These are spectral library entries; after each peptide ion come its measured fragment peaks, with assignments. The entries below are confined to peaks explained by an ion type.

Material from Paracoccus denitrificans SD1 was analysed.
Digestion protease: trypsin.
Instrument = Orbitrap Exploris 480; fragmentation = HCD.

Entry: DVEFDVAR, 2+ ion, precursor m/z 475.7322
72.08  11 immonium V
84.04  2 immonium E-H2O
88.04  4 a1
102.06  6 immonium E
120.08  3 immonium F
158.09  1 y1-NH3
175.12  10 y1
187.11  100 a2
215.10  23 b2
229.13  2 y2-NH3
246.16  8 y2
249.12  7 EF-CO internal
259.11  2 EF-H2O internal
277.12  2 EF internal
328.20  1 y3-NH3
344.15  4 b3
345.22  14 y3
374.14  2 EFD-H2O internal
392.14  1 EFD internal
460.25  13 y4
607.32  25 y5
718.35  6 y6-H2O
736.36  42 y6
How sure: almost certain